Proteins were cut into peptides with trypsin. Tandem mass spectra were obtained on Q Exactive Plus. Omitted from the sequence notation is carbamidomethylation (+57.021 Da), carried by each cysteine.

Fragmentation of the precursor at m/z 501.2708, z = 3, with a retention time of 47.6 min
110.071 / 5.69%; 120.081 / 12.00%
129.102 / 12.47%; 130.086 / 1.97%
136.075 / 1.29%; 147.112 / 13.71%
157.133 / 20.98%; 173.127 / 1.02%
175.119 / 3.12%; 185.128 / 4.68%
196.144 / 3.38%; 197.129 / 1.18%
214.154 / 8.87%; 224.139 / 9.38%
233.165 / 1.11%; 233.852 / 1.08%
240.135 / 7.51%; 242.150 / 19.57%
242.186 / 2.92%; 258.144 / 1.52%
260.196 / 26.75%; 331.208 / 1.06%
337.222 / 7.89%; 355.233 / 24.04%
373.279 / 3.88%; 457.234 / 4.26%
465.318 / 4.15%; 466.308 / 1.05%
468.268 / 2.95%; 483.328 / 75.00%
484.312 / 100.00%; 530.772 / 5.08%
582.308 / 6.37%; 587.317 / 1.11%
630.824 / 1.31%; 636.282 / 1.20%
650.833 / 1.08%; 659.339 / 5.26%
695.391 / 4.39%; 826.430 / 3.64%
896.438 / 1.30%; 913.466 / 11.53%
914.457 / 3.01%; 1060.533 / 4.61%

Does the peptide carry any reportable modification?
None to report.

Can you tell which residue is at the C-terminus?
Arginine (R)

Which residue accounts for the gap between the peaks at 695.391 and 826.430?
A difference of 131.039 is observed; it matches methionine (M), residue mass 131.040.

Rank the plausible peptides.
ALGSLFSMLNHGVR - 0.99

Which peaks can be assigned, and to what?
175.119: y1
331.208: y3
468.268: y4
582.308: y5
695.391: y6
826.430: y7
913.466: y8
457.234: y8²⁺
1060.533: y9
530.772: y9²⁺
587.317: y10²⁺
630.824: y11²⁺
659.339: y12²⁺
185.128: b2
242.150: b3
896.438: y8-NH3
650.833: y12-NH3²⁺
224.139: b3-H2O
157.133: a2
214.154: a3
240.135: int LGS-H2O
258.144: int LGS
110.071: imm. H
120.081: imm. F

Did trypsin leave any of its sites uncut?
Count: 0.